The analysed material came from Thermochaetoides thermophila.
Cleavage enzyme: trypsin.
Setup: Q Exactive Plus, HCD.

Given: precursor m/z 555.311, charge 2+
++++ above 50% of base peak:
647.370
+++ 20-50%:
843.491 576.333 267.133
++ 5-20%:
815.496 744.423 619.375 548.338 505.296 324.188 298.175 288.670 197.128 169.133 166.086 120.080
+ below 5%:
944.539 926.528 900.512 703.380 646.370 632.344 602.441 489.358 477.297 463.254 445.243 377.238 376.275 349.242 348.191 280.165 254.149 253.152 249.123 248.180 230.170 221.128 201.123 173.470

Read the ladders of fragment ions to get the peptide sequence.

The precursor ion (m/z 555.311, charge 2+) has a neutral mass of 1108.607 Da.

y series, read from the C-terminus, beginning at water plus a proton (19.018):
y1 166.086: +147.068 = F
y2 267.133: +101.047 = T
y4 463.254: +196.121 = tentatively P + V, order unknown
MH+ exceeds the last y ion by 646.36, corresponding to a gap (residues unknown)

b series, read from the N-terminus, beginning at a proton (1.007):
b1 377.238: +376.231 = F with the terminal +229.16
b2 505.296: +128.058 = Q
b3 576.333: +71.037 = A
b4 647.370: +71.037 = A
b5 744.423: +97.053 = P
b6 843.491: +99.068 = V
b7 944.539: +101.048 = T
Subtract the last b ion from the whole peptide (MH+, less water): 147.07 = F

The matched peptide reads [TMT6plex]-FQAAPVTF and has a calculated mass of 1108.612 Da.

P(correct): 99%
Fragment matches:
- imm. F, 120.08
- y1, 166.09
- internal PV-CO, 169.13
- internal PV, 197.13
- internal VT, 201.12
- intact tag, 230.17
- y2-H2O, 249.12
- y2, 267.13
- internal PVT-H2O, 280.17
- internal PVT, 298.18
- y3-H2O, 348.19
- a1, 349.24
- b1, 377.24
- y4-H2O, 445.24
- y4, 463.25
- a2, 477.30
- b2, 505.30
- a3, 548.34
- b3, 576.33
- a4, 619.38
- b4, 647.37
- b5, 744.42
- a6, 815.50
- b6, 843.49
- b7-H2O, 926.53
- b7, 944.54